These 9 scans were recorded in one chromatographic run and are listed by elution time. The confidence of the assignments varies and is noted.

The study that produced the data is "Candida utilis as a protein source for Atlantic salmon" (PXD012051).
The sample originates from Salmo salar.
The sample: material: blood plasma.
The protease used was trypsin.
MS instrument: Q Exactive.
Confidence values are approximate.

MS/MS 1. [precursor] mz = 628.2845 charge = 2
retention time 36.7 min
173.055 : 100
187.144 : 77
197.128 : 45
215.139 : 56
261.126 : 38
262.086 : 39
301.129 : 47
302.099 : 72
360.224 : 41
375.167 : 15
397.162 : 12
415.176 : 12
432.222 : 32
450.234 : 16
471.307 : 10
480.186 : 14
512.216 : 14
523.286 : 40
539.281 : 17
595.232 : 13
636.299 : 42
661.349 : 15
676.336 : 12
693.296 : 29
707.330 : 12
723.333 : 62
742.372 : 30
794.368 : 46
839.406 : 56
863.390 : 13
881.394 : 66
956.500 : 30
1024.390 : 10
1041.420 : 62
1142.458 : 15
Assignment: ITC[Carbamidomethyl]SASGEW[Oxidation]TK (75%)
Peak assignments: a2 (187.14), y8 (881.39), y6 (723.33), y9 (1041.42), b2 (215.14), y7 (794.37), b2-H2O (197.13), y5 (636.30), TC[Carbamidomethyl] internal (262.09), y3-H2O (432.22), y3 (450.23), b3 (375.17), y10 (1142.46), y9-H2O^2+ (512.22), y8-H2O (863.39), y9-NH3 (1024.39)

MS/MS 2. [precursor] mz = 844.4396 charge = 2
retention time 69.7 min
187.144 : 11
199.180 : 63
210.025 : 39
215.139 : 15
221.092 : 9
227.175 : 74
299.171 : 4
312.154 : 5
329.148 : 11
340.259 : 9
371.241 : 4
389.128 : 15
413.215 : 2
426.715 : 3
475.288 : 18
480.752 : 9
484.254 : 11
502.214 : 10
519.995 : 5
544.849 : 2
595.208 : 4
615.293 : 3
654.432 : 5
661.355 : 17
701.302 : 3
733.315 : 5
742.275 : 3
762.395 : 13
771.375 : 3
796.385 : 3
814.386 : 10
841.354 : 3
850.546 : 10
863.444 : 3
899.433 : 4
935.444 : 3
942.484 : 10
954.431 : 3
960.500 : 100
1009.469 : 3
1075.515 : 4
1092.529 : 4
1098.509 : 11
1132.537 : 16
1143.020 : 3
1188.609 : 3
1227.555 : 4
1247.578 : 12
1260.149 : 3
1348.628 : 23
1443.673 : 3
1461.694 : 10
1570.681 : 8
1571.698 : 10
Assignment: ILLTDGDPTTGETNLK (99%)
Elemental formula: C72H122N18O28
Bonds covered: 10 of 15
Protein: Inter-alpha-trypsin inhibitor heavy chain H3 isoform X1 (LOC106565161, A0A1S3L906)
Order not fixed by the main ion series: G11-E12, T13-K16
Peak assignments: y9 (960.50), b2 (227.18), a2 (199.18), y13 (1348.63), y4 (475.29), y6 (661.36), y11 (1132.54), TDGD internal (389.13), LT internal (215.14), y7 (762.40), y12 (1247.58), LT-CO internal (187.14), y9-H2O (942.48), y14 (1461.69), b3 (340.26), y9^2+ (480.75), y10 (1075.52), y8 (863.44), y12-H2O^2+ (615.29), y14-H2O (1443.67)

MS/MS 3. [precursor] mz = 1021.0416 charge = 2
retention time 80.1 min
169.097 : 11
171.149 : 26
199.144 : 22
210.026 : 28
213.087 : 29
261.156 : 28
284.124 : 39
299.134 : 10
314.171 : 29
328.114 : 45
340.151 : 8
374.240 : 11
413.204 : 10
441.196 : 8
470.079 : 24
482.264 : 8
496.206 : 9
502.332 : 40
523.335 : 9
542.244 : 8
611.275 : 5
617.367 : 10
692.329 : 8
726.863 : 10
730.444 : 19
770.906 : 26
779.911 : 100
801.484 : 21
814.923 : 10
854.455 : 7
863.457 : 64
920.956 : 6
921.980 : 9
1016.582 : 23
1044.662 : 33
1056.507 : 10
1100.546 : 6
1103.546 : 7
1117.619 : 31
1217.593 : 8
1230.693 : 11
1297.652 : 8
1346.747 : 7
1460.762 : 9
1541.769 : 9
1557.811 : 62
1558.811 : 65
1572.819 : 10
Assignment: VVDPAPDDLTSQALDKLNK with an M+2 precursor (99%)
Elemental formula: C88H147N23O32
Bonds covered: 14 of 18
Order not fixed by the main ion series: S11-Q12, N18-K19
Peak assignments: y14 iso1 (1558.81), y16^2+ (863.46), y14 (1557.81), PDD internal (328.11), y4 (502.33), DPA internal (284.12), y10 (1117.62), DP internal (213.09), b3 (314.17), y2 (261.16), a2 (171.15), y14-NH3^2+ (770.91), y9 (1016.58), b2 (199.14), y7 (801.48), y6 (730.44), PA internal (169.10), y11 (1230.69), y3 (374.24), y5 (617.37), y15^2+ (814.92), PAPDD internal (496.21), y13 (1460.76), PDDLT internal (542.24), PDDL internal (441.20), b5 (482.26), y16-H2O^2+ (854.46), y17^2+ (920.96)

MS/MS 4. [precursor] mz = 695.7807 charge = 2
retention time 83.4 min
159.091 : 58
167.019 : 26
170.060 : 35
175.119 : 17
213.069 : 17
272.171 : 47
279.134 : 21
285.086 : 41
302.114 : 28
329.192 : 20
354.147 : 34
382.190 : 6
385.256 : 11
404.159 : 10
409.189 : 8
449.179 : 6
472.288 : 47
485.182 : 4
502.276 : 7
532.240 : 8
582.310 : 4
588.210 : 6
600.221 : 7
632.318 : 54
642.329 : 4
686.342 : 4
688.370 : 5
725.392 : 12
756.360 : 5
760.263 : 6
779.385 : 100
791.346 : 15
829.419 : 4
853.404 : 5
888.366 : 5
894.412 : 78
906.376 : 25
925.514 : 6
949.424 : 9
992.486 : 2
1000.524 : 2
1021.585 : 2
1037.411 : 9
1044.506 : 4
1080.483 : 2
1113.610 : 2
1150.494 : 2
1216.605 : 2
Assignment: C[Pyro-carbamidomethyl]PLMDC[Carbamidomethyl]EFAHK (40%)
Peak assignments: b3 (354.15), y7 (906.38), a2 (213.07), y6 (791.35), y8 (1037.41), b5 (600.22), y4 (502.28), y7-H2O (888.37), b4 (485.18), y9 (1150.49)

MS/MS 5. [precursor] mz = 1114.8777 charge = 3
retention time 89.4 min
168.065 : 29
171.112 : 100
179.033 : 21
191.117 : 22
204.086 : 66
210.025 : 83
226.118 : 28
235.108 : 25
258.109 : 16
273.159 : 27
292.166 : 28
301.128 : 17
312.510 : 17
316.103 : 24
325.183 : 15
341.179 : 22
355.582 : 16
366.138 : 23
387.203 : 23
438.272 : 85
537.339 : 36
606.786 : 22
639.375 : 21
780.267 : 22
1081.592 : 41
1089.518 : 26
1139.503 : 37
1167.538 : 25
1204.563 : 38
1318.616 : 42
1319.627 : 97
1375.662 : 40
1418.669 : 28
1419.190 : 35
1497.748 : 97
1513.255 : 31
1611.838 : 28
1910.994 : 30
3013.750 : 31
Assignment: VAFSTSLMVNDEHYHLGPFDENTTVVYKK with an M+1 precursor (90%)
Elemental formula: C151H225N37O47S
Bonds covered: 8 of 28
Order not fixed by the main ion series: V1-A2, F3-T5, S6-L7, M8-H13, Y14-L16, G17-D20, E21-V25, Y27-K29
Peak assignments: b2 (171.11), y13 (1497.75), y3 (438.27), y22^2+ (1318.62), y9 (1081.59), y4 (537.34), y16 (1910.99), y24^2+ (1418.67), b4-H2O (387.20)

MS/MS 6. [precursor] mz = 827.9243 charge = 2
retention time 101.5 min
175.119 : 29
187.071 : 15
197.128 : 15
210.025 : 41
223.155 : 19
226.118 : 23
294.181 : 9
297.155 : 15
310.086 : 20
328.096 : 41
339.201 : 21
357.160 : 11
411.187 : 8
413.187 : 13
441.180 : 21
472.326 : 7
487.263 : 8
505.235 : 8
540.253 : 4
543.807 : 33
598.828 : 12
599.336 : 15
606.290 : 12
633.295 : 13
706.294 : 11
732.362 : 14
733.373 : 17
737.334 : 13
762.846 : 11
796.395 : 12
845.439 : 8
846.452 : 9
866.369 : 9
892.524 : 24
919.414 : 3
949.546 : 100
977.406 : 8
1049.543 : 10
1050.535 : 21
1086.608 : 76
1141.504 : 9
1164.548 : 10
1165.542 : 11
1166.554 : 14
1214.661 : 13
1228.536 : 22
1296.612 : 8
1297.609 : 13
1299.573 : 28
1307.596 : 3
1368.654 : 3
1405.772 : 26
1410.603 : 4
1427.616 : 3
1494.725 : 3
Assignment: C[Pyro-carbamidomethyl]SPLQHGGYSILALR (70%)
Peak assignments: y9 (949.55), y10 (1086.61), b3 (328.10), y10^2+ (543.81), y1 (175.12), y8 (892.52), PLQ internal (339.20), b4 (441.18), b3-H2O (310.09), a4 (413.19), y11 (1214.66), y11-H2O^2+ (598.83), b6 (706.29), b12 (1296.61), y4 (472.33)

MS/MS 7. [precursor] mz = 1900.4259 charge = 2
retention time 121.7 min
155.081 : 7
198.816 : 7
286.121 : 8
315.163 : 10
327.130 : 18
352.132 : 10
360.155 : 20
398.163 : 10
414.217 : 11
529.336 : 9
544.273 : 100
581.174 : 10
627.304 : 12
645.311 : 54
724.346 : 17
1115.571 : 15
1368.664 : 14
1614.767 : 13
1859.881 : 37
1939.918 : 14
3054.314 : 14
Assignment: YFKPGMPFDVSVYITNPDNSPASGVEIEVTPDNAK with an M+1 precursor (60%)
Peak assignments: y5 (544.27), y6 (645.31), b16 (1859.88), PFD internal (360.16), NPD internal (327.13), b6 (724.35), y10 (1115.57), y19 (1939.92), b12 (1368.66), y6-H2O (627.30), KPGM internal (414.22), PDNA internal (398.16), y3-NH3 (315.16), PGM internal (286.12), PG internal (155.08)

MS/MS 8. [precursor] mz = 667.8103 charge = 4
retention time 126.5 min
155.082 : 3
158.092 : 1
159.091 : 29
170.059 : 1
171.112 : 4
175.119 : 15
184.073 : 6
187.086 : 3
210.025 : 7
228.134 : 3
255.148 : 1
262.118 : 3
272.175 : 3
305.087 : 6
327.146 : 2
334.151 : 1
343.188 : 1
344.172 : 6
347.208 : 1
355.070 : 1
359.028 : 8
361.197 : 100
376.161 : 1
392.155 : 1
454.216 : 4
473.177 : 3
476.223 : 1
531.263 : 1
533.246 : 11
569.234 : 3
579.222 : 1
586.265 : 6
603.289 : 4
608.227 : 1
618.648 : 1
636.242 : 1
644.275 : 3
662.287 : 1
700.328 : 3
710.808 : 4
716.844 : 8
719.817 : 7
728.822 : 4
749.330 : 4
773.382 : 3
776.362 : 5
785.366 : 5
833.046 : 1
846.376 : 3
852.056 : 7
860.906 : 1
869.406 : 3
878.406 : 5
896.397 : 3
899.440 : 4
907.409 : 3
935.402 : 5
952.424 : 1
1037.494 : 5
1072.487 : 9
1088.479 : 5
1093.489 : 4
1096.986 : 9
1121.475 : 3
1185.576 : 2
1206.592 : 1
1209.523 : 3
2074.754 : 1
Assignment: IGGFNNYFWIGLSDRELEGDWR plus an aluminium ion in place of three protons (+23.958 Da), site not determined (90%)
Peak assignments: y2 (361.20), immonium W (159.09), y1 (175.12), y4 (533.25), y12-H2O^2+ (719.82), b6-NH3 (586.27), y2-NH3 (344.17), y13-H2O^2+ (776.36), y14^2+ (878.41), y13^2+ (785.37), b19-NH3^2+ (1088.48), b6 (603.29), b2 (171.11), y12^2+ (728.82), b7-NH3 (749.33), y14-H2O^2+ (869.41), y5-H2O (644.28), FN internal (262.12), b3 (228.13), b8-NH3 (896.40), y3 (476.22), y5 (662.29), NNY internal (392.16), y2-H2O (343.19), FNN internal (376.16), y1-NH3 (158.09)

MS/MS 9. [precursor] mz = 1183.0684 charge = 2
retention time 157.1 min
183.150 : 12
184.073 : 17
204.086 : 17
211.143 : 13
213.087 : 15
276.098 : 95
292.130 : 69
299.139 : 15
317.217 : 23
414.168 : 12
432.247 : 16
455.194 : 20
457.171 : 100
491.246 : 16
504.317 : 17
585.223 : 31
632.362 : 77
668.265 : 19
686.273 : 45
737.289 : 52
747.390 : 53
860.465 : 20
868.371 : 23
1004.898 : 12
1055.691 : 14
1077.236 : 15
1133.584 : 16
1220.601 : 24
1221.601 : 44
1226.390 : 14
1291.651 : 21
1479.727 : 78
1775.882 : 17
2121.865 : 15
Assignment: [Carbamyl]-SYYQTSISTASSWLDSIDGLK (90%)
Elemental formula: C104H157N25O38
Bonds covered: 12 of 20
Protein: Apolipoprotein C-II (LOC106605686, A0A1S3RXS9)
Order not fixed by the main ion series: S1-Y3, S6-I7, S8-T9, S12-W13, S16-I17, G19-K21
Peak assignments: b3 (457.17), b2-H2O (276.10), y14 (1479.73), y6 (632.36), YQ internal (292.13), y7 (747.39), b5 (686.27), b4 (585.22), y11 (1220.60), y3 (317.22), b7-H2O (868.37), y12 (1291.65), y8 (860.47), YYQ internal (455.19), b5-H2O (668.27), y4 (432.25), y10 (1133.58)